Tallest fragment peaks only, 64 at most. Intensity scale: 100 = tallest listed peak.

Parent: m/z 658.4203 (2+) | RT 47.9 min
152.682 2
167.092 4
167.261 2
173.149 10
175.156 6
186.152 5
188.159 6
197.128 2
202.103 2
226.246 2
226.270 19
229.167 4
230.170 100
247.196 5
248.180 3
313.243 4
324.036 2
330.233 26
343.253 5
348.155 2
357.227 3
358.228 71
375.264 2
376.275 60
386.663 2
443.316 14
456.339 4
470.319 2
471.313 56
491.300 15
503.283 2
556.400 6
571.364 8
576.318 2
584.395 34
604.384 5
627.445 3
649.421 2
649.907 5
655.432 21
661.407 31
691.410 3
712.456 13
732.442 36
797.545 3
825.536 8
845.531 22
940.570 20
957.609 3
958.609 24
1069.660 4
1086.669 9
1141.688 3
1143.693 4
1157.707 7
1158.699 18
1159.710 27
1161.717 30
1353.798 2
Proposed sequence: (tmt)-QLLAGLDK(tmt)
Conf.: 99%
Alternative assignments: none found
Molecular formula: C54[13C]8H108N12[15N]2O16
Theoretical neutral mass: 1314.8277 Da
Intensity explained: 72%
Bonds covered: 7 of 7
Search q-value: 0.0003
Source protein: Periplakin (PPL, O60437)
Protein positions: 506-513
Species: Homo sapiens
What each peak is: 376.275 (y1) | 491.300 (y2) | 604.384 (y3) | 661.407 (y4) | 732.442 (y5) | 845.531 (y6) | 958.609 (y7) | 358.228 (b1) | 471.313 (b2) | 584.395 (b3) | 655.432 (b4) | 712.456 (b5) | 825.536 (b6) | 940.570 (b7) | 330.233 (a1) | 443.316 (a2) | 556.400 (a3) | 797.545 (a6) | 649.421 (p-H2O^2) | 649.907 (p-NH3^2) | 230.170 (intact tag)

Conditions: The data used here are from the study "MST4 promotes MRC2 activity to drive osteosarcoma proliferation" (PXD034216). The sample material stems from Homo sapiens. Protein digestion was performed with trypsin. Measured on Orbitrap Fusion (HCD).